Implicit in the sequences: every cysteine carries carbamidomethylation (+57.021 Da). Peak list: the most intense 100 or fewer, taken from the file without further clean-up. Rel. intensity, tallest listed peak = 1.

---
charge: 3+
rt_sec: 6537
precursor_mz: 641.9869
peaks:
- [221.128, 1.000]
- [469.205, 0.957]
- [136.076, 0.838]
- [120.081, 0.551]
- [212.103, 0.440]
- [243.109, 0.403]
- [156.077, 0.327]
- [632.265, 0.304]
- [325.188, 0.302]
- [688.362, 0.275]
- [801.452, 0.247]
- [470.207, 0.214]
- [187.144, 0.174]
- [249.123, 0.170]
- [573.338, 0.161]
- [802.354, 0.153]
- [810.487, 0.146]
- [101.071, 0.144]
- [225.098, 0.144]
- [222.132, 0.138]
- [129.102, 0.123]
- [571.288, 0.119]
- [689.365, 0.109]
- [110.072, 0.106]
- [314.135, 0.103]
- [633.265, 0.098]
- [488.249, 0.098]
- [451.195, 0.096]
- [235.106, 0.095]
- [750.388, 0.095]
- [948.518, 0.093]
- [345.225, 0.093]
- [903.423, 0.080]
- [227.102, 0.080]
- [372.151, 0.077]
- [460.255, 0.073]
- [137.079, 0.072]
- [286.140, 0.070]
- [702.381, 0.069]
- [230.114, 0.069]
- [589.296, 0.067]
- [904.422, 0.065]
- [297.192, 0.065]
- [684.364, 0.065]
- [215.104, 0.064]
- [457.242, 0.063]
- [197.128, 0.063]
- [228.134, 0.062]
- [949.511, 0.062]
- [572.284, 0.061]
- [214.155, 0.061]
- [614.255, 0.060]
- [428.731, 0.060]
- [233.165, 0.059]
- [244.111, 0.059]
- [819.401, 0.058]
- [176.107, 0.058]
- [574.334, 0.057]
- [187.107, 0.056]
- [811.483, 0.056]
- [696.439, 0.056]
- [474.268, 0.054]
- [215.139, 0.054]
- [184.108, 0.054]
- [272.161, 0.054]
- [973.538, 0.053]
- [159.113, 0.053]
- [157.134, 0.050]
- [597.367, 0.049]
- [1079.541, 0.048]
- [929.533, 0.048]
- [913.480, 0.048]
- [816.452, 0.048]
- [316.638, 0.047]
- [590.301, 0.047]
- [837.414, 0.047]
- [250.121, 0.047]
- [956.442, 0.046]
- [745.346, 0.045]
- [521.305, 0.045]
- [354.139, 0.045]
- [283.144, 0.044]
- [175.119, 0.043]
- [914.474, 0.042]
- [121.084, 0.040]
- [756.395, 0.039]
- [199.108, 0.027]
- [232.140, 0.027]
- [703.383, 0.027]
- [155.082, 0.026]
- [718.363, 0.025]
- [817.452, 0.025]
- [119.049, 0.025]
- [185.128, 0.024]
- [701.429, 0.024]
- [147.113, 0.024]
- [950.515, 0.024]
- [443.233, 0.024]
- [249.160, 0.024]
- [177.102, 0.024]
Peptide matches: {"TFPNLYTLATGLYPESH": "secure"}
Modifications: none
Chemical formula: C90H130N20O27
Cleavages seen: 9 of 16
From protein: Autotaxin (ENPP2, Q13822)
Species: Homo sapiens
Neutral mass: 1922.939 Da
Residues whose order the peaks leave open: T1-F2, P3-T7, L8-A9, T10-G11
Matched peaks:
- 110.072: imm H
- 120.081: imm F
- 121.084: imm F M+1
- 136.076: imm Y
- 137.079: imm Y M+1
- 156.077: y1
- 157.134: internal-LA-CO
- 184.108: internal-PN-CO
- 185.128: internal-LA
- 187.144: internal-TL-CO
- 197.128: internal-TL-H2O
- 199.108: internal-PE-CO
- 212.103: internal-PN
- 215.139: internal-TL
- 221.128: a2
- 222.132: a2 M+1
- 225.098: y2-H2O
- 227.102: internal-PE
- 228.134: internal-NL
- 230.114: internal-ATG
- 235.106: y4++
- 243.109: y2
- 244.111: y2 M+1
- 249.123: b2
- 272.161: internal-TGL
- 314.135: internal-PES
- 316.638: y5++
- 325.188: internal-PNL
- 354.139: y3-H2O
- 372.151: y3
- 451.195: y4-H2O
- 469.205: y4
- 470.207: y4 M+1
- 488.249: internal-PNLY
- 589.296: internal-PNLYT
- 590.301: internal-PNLYT M+1
- 614.255: y5-H2O
- 632.265: y5
- 633.265: y5 M+1
- 702.381: internal-PNLYTL
- 703.383: internal-PNLYTL M+1
- 718.363: b6-H2O
- 745.346: y6
- 819.401: b7-H2O
- 837.414: b7
- 903.423: y8
- 904.422: y8 M+1
- 956.442: y9-H2O

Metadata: The biological material was derived from Homo sapiens. Sample details: material: cerebrospinal fluid; method: label-free nanoLC-MS/MS, Q Exactive DDA Top12. Acquired with HCD fragmentation.